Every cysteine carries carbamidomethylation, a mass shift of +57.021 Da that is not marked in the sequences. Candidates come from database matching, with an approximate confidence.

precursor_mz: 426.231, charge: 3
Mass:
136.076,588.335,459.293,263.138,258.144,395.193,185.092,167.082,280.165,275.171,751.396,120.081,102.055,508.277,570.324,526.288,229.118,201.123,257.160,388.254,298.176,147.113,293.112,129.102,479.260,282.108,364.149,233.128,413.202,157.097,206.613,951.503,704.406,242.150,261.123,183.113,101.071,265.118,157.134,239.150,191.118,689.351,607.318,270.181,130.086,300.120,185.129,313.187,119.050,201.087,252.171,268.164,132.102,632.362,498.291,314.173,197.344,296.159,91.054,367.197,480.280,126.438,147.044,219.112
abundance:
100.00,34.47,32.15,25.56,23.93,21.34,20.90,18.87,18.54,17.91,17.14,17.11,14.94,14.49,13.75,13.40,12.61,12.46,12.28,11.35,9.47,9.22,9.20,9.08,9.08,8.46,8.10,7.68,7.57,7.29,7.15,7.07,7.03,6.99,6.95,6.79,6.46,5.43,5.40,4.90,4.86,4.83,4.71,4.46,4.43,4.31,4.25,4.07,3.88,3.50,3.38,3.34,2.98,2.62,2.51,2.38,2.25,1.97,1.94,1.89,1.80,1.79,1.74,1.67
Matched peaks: {"147.113": "y1 +K", "275.171": "y2 +Q", "388.254": "y3 +I", "459.293": "y4 +A", "588.335": "y5 +E", "751.396": "y6 +Y", "951.503": "y8 +SI", "229.118": "b2 +LD", "413.202": "b4 +PS", "526.288": "b5 +I", "689.351": "b6 +Y", "129.102": "y1-H2O", "130.086": "y1-NH3", "257.160": "y2-H2O", "258.144": "y2-NH3", "570.324": "y5-H2O", "367.197": "y6-H2O++", "395.193": "b4-H2O", "508.277": "b5-H2O", "201.123": "a2", "298.176": "a3", "498.291": "a5", "157.097": "int. PS-CO", "157.134": "int. AI-CO", "167.082": "int. PS-H2O", "185.092": "int. PS", "185.129": "int. AI", "201.087": "int. EA", "242.150": "int. IQ", "265.118": "int. YE-CO", "282.108": "int. DPS-H2O", "293.112": "int. YE", "296.159": "int. EAI-H2O", "300.120": "int. DPS", "313.187": "int. AIQ", "314.173": "int. EAI", "364.149": "int. YEA", "101.071": "imm(Q)", "102.055": "imm(E)", "136.076": "imm(Y)"}
Peptide matches:
  LDPSIYEAIQK (prob. 99%)
Modifications: none; Calculated mass: 1275.6711 Da; Matched intensity: 78%; Cleavages seen: 9 of 10; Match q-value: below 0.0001; Neutral mass: 1275.671 Da

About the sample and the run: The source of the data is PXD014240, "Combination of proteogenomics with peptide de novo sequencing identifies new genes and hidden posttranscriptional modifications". Taxon: Sordaria macrospora. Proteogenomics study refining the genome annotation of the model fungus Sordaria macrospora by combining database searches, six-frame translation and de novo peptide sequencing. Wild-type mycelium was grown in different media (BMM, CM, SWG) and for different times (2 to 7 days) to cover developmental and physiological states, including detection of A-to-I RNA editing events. Experimental condition: strain: R19027 (wild type); genotype: wild type; genome: PRJNA391581; material: mycelium; time: 7 days; medium: BMM liquid medium; method: trypsin digestion, pH 8. The sample was digested using trypsin.